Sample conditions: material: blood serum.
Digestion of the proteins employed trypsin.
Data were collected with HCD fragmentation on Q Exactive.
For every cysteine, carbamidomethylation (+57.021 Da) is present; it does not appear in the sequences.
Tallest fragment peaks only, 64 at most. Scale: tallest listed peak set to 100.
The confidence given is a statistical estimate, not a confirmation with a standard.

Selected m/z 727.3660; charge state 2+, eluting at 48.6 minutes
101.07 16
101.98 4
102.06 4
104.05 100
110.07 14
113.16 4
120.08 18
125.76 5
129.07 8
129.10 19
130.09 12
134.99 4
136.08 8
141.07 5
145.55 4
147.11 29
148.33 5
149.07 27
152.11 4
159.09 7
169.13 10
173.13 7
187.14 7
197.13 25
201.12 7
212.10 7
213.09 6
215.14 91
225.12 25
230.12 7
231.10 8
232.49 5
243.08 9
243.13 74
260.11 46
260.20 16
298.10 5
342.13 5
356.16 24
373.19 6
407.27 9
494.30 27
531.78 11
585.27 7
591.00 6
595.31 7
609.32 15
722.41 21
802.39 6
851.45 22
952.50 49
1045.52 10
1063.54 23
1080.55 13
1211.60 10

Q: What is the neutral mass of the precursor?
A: (m/z − 1.00728) × 2 = 1452.717 Da.

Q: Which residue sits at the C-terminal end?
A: K (lysine).

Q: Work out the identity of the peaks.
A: [(147.11, "y1 +K"), (260.20, "y2 +L"), (407.27, "y3 +F"), (494.30, "y4 +S"), (609.32, "y5 +D"), (722.41, "y6 +L"), (952.50, "y8 +TE"), (1080.55, "y9 +Q"), (1211.60, "y10 +M"), (243.13, "b2 +EL"), (129.10, "y1-H2O"), (130.09, "y1-NH3"), (1063.54, "y9-NH3"), (531.78, "y9-H2O²⁺"), (225.12, "b2-H2O"), (356.16, "b3-H2O"), (585.27, "b5-H2O"), (102.06, "a1"), (215.14, "a2"), (212.10, "internal-QT-H2O"), (213.09, "internal-TE-H2O"), (230.12, "internal-QT"), (231.10, "internal-TE"), (260.11, "internal-MQ"), (373.19, "internal-LMQ"), (101.07, "Imm-Q"), (104.05, "Imm-M"), (120.08, "Imm-F")]

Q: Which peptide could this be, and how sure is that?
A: ELMQTELDSFLK [confident]

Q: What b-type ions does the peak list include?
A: b2.

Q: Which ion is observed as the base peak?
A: m/z 104.05 is labelled Imm-M, which refers to the immonium ion of methionine.

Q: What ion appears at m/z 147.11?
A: The peak at m/z 147.11 comes from y1, that is, the last residue (K), charge 1+.

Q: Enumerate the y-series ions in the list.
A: y1, y2, y3, y4, y5, y6, y8, y9 and y10.